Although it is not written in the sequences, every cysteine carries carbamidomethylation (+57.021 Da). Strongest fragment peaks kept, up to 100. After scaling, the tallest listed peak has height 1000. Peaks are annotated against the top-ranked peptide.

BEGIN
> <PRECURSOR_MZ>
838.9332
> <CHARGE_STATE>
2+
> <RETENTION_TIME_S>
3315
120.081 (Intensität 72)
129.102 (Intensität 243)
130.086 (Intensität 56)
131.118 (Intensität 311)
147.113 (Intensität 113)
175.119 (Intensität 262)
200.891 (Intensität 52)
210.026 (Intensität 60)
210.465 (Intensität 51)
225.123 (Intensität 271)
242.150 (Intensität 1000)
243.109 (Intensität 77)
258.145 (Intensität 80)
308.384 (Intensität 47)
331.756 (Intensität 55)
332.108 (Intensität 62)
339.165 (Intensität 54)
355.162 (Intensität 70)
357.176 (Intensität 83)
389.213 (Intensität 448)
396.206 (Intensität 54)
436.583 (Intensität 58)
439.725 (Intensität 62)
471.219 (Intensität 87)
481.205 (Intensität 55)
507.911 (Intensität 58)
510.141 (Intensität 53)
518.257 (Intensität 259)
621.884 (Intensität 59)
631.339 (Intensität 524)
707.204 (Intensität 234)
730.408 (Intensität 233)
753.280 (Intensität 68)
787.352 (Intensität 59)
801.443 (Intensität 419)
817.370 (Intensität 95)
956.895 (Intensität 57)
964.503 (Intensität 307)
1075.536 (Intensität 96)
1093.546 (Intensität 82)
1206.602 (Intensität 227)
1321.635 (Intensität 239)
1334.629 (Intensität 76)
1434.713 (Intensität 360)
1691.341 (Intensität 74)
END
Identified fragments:
y1 +K 147.11
y3 +NQ 389.21
y4 +E 518.26
y5 +L 631.34
y6 +V 730.41
y7 +A 801.44
y8 +Y 964.50
y10 +NQ 1206.60
y11 +D 1321.64
y12 +L 1434.71
b2 +LQ 242.15
y1-H2O 129.10
y1-NH3 130.09
y2-NH3 258.15
y9-NH3 1075.54
b2-NH3 225.12
internal-NQ 243.11
internal-QLD 357.18
internal-QLDN 471.22
Best match: LQLDNQYAVLENQK selected as M+1 [90%]
Molecular formula: C73H118N20O25
Calculated mass: 1674.8577 Da
Share of listed intensity explained: 70%
Protein's organism: Homo sapiens
Precursor neutral mass: 1675.852 Da (M+1 peak)
Order not shown by the fragments: L1-Q2, N5-Q6, N12-Q13

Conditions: The material is from Homo sapiens. Recorded for this sample: strain: primary adipose-derived stem cells; medium: StemPro E8 serum- and albumin-free medium; time: 24 h preconditioning; method: nanoUPLC C18 reversed phase, Q Exactive Plus, positive mode, label-free. The peptides come from proteins digested with trypsin. Fragmentation used: HCD.